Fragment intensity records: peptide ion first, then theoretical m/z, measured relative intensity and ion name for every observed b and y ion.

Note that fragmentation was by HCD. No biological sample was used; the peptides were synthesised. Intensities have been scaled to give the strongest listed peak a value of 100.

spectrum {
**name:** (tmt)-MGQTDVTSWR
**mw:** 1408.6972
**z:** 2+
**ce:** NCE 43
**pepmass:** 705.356
175.119|100 = y1
361.211|35 = b1
418.232|16 = b2
448.230|10 = y3
546.291|24 = b3
549.278|10 = y4
647.338|10 = b4
648.346|65 = y5
762.365|84 = b5
763.373|31 = y6
861.434|11 = b6
864.421|5 = y7
962.481|6 = b7
1049.513|12 = b8
1235.593|7 = b9
}

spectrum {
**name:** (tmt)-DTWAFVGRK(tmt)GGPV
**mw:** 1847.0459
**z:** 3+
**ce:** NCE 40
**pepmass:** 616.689
215.139|52 = y2
272.160|5 = y3
345.197|68 = b1
446.245|38 = b2
450.285|8 = y7++
499.819|8 = y8++
573.353|12 = y9++
581.814|11 = b8++
608.872|12 = y10++
632.324|43 = b3
686.440|21 = y5
701.911|13 = y11++
703.361|100 = b4
752.435|55 = y12++
850.430|45 = b5
899.562|12 = y7
949.498|12 = b6
998.631|7 = y8
1006.520|4 = b7
1145.699|8 = y9
1162.621|3 = b8
1216.736|7 = y10
}

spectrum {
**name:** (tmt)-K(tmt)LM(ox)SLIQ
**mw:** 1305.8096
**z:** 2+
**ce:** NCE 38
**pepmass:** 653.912
147.076|70 = y1
260.160|29 = y2
467.793|73 = b4++
524.335|100 = b5++
580.878|43 = b6++
587.428|12 = b1
700.512|9 = b2
847.548|2 = b3
934.580|4 = b4
1047.664|7 = b5
}

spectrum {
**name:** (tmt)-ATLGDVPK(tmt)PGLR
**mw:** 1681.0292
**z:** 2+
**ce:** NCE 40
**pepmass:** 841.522
175.119|43 = y1
288.203|4 = y2
301.207|42 = b1
402.255|34 = b2
442.277|24 = y4
448.798|4 = y6++
498.332|11 = y7++
515.339|11 = b3
572.361|9 = b4
620.887|13 = b8++
687.387|79 = b5
697.924|5 = b10++
786.456|15 = b6
896.588|37 = y6
995.656|100 = y7
1110.683|4 = y8
1167.705|15 = y9
1280.789|10 = y10
1381.836|11 = y11
}

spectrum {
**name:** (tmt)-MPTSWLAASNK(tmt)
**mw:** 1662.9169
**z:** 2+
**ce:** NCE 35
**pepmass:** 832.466
361.211|100 = b1
376.276|25 = y1
458.263|4 = b2
490.319|16 = y2
559.311|8 = b3
577.351|32 = y3
646.343|14 = b4
648.388|31 = y4
652.364|2 = y10++
719.425|36 = y5
945.507|13 = b6
1016.544|10 = b7
1018.588|7 = y7
1087.581|6 = b8
1105.620|5 = y8
1174.613|2 = b9
1206.668|2 = y9
1288.656|1 = b10
1303.721|24 = y10
}

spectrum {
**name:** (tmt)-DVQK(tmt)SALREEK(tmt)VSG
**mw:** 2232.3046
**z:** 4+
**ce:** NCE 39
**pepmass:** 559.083
163.071|20 = y2
345.197|80 = b1
444.266|20 = b2
452.950|20 = b8+++
465.295|40 = b4++
508.811|40 = b5++
538.979|20 = b10+++
544.329|100 = b6++
597.356|20 = y12+++
600.871|40 = b7++
619.398|20 = y4
630.379|100 = y13+++
}

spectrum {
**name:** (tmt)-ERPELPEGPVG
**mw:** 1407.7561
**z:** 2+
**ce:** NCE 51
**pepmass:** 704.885
175.108|14 = y2
272.160|24 = y3
329.182|8 = y4
359.213|78 = b1
427.750|6 = b5++
476.277|36 = b6++
515.314|50 = b2
540.798|20 = b7++
555.277|18 = y6
569.309|6 = b8++
612.367|14 = b3
668.361|6 = y7
741.409|100 = b4
854.493|20 = b5
894.457|6 = y9
951.546|8 = b6
1080.589|30 = b7
1137.610|8 = b8
}

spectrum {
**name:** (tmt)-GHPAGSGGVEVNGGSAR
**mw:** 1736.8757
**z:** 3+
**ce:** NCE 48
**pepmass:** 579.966
175.119|15 = y1
212.629|7 = b2++
246.156|3 = y2
261.155|6 = b3++
287.192|28 = b1
296.674|8 = b4++
325.185|8 = b5++
333.188|2 = y3
368.701|2 = b6++
390.210|2 = y4
397.211|3 = b7++
424.251|100 = b2
425.722|9 = b8++
447.231|10 = y5
521.303|2 = b3
561.274|12 = y6
592.340|5 = b4
649.362|2 = b5
660.342|9 = y7
789.385|7 = y8
850.437|4 = b8
888.453|1 = y9
945.475|2 = y10
1002.496|2 = y11
1146.550|2 = y13
}

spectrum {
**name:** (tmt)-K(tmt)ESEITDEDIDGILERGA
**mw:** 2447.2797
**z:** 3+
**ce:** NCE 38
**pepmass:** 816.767
294.218|5 = b1++
303.178|19 = y3
358.739|16 = b2++
402.255|13 = b3++
432.220|6 = y4
466.776|80 = b4++
523.318|25 = b5++
545.304|13 = y5
573.842|17 = b6++
587.428|8 = b1
631.356|62 = b7++
658.388|4 = y6
695.877|12 = b8++
715.410|100 = y7
753.390|77 = b9++
803.503|5 = b3
809.932|5 = b10++
830.437|25 = y8
867.446|28 = b11++
895.957|15 = b12++
932.545|12 = b4
943.521|24 = y9
1058.548|9 = y10
1187.590|12 = y11
1261.704|4 = b7
1302.617|6 = y12
1403.665|9 = y13
}

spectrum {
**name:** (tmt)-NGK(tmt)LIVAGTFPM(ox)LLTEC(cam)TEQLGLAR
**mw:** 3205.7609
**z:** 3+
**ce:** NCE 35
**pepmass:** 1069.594
175.119|21 = y1
246.156|5 = y2
344.213|6 = b1
359.240|3 = y3
379.750|7 = b3++
416.262|16 = y4
436.292|23 = b4++
492.834|59 = b5++
529.346|11 = y5
542.368|53 = b6++
577.887|39 = b7++
606.397|50 = b8++
656.921|100 = b9++
730.456|65 = b10++
758.492|14 = b3
778.982|4 = b11++
786.447|10 = y7
852.500|21 = b12++
871.577|19 = b4
874.440|7 = y15++
887.495|16 = y8
909.042|9 = b13++
965.584|4 = b14++
984.661|31 = b5
1047.525|36 = y9
1083.729|27 = b6
1154.766|19 = b7
1176.568|39 = y10
1211.788|17 = b8
1277.615|80 = y11
1312.835|25 = b9
1390.699|41 = y12
1459.904|22 = b10
1503.784|18 = y13
1650.819|3 = y14
1747.872|7 = y15
}